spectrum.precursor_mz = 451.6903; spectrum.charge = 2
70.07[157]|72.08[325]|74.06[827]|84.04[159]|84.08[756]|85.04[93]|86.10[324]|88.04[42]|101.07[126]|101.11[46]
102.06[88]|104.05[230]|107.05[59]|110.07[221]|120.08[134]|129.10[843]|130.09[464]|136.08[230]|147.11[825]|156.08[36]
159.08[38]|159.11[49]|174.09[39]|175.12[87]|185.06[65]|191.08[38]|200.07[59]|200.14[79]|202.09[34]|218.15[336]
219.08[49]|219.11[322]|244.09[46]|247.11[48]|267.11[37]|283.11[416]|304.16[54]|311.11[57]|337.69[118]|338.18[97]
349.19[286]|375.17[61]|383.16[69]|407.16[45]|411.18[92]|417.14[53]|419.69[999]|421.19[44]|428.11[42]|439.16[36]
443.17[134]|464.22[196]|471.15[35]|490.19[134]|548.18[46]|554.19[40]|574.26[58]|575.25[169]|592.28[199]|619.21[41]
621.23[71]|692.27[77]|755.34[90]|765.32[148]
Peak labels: 147.11 (y1 +K) | 218.15 (y2 +A) | 349.19 (y3 +M) | 464.22 (y4 +D) | 592.28 (y5 +Q) | 755.34 (y6 +Y) | 311.11 (b2 +M[Oxidation]Y) | 439.16 (b3 +Q) | 554.19 (b4 +D) | 129.10 (y1-18) | 130.09 (y1-17) | 200.14 (y2-18) | 574.26 (y5-18) | 575.25 (y5-17) | 247.11 (b2-64) | 490.19 (b4-64) | 621.23 (b5-64) | 692.27 (b6-64) | 283.11 (a2) | 419.69 (parent-64(2+)) | 443.17 (parent-17(2+)) | 407.16 (int YQD) | 84.04 (imm. Q-17) | 84.08 (imm. K-17) | 88.04 (imm. D) | 101.07 (imm. Q) | 101.11 (imm. K) | 104.05 (imm. M) | 136.08 (imm. Y)
Hits:
  M[Oxidation]YQDMAK [99%]
Mods: oxidation on M1
Molecular formula: C37H59N9O13S2
Mass error: -1.5 ppm
Share of listed intensity explained: 64%
Protein: Hemogen (HEMGN, Q9BXL5)
Neutral mass: 901.366 Da

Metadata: Sample from Homo sapiens. Recorded for this sample: strain: K562; treatment: none (nuclear proteome); extract: nuclear extract, FASP digest; method: label-free, SAX fractionation; fraction: SAX pH 8. Proteins were subjected to digestion with trypsin. The fragments were produced by HCD.